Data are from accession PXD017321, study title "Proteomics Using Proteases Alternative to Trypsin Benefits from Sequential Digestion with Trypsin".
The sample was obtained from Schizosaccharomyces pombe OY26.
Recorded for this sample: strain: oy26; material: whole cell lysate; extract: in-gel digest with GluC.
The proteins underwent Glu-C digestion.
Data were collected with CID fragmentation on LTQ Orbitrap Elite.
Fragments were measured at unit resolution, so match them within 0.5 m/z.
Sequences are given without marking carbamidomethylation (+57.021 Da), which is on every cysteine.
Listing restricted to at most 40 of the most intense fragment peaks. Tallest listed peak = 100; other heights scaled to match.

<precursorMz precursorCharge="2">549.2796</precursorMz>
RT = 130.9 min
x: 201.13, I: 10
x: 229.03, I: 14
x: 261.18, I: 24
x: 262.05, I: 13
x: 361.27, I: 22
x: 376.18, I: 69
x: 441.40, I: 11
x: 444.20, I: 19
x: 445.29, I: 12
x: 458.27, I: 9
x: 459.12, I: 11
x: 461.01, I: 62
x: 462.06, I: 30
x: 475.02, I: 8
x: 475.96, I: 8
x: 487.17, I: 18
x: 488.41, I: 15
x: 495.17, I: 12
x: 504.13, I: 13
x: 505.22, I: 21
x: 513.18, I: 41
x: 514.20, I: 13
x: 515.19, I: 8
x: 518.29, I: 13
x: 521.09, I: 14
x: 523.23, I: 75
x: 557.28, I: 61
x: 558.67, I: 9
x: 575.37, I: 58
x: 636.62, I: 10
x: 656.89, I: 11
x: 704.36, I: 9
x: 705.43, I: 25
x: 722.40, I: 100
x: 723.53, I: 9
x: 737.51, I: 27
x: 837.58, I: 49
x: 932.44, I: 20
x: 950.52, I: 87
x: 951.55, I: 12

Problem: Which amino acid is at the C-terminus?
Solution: E, that is, glutamate.

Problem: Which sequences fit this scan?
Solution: NFVTIFDIE
Conf.: 99%
Alternatives: none

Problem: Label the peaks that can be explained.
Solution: 261.18 y(2), 361.27 b(3), 376.18 y(3), 444.20 b(4)-H2O, 505.22 y(4)-H2O, 523.23 y(4), 557.28 b(5)-H2O, 575.37 b(5), 704.36 b(6)-H2O, 705.43 b(6)-NH3, 722.40 b(6), 723.53 b(6) isotope, 737.51 y(6), 837.58 b(7), 932.44 b(8)-H2O, 950.52 b(8), 951.55 b(8) isotope

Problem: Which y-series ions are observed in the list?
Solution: y2, y3, y4 and y6.

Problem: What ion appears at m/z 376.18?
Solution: For m/z 376.18, the assignment is y(3): the last 3 residues (DIE), charge 1+.